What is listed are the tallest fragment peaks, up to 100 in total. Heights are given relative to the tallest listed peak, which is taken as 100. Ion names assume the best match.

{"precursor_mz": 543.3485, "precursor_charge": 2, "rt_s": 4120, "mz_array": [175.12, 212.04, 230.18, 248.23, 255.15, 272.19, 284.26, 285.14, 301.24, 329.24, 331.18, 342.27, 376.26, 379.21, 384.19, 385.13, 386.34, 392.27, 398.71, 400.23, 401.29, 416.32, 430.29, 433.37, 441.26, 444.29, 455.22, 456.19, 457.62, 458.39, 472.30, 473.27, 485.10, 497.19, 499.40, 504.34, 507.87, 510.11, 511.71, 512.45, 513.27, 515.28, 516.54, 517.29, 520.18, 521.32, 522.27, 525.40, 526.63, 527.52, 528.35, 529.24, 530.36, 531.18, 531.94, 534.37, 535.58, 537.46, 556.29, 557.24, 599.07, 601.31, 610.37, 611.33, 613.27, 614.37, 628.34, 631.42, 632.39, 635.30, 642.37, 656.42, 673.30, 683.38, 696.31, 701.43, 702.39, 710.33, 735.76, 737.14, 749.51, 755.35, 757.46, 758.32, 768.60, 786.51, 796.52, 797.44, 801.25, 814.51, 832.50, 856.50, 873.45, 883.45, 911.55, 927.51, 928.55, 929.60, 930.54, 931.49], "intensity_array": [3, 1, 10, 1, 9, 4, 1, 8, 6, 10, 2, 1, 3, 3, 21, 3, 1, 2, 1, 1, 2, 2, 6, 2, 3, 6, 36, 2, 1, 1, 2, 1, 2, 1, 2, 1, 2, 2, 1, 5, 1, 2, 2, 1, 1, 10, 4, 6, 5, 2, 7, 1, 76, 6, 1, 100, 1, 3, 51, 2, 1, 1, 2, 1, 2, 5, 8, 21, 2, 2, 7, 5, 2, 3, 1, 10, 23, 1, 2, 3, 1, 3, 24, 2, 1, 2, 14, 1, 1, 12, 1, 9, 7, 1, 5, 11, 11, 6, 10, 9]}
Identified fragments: {"y(1)": 175.12, "y(2)": 272.19, "y(4)": 472.30, "y(6)": 656.42, "y(7)": 757.46, "y(7)(2+)": 379.21, "b(1)": 329.24, "b(2)": 430.29, "b(4)": 614.37, "b(5)": 701.43, "b(6)": 814.51, "b(7)": 911.55, "y(2)-17": 255.15, "y(4)-17": 455.22, "b(5)-18": 683.38, "b(6)-18": 796.52, "a(1)": 301.24, "a(6)": 786.51, "precursor-18(2+)": 534.37, "y(4)-17+i": 456.19, "y(7)+i": 758.32, "b(6)-18+i": 797.44}
Shortlist:
1) [+229.1629]-VTIASLPR [99%]
Modified residues: a TMT 6/10/11-plex tag on the N-terminus
Chemical formula: C46[13C]4H89N12[15N]O13
Share of listed intensity explained: 38%
Cleavages seen: 6 of 7
Protein's organism: Homo sapiens

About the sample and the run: Sample from Homo sapiens. Digestion enzyme: trypsin. Instrument: Orbitrap Fusion Lumos (fragmentation by CID). Fragment m/z values are accurate only to about 0.5.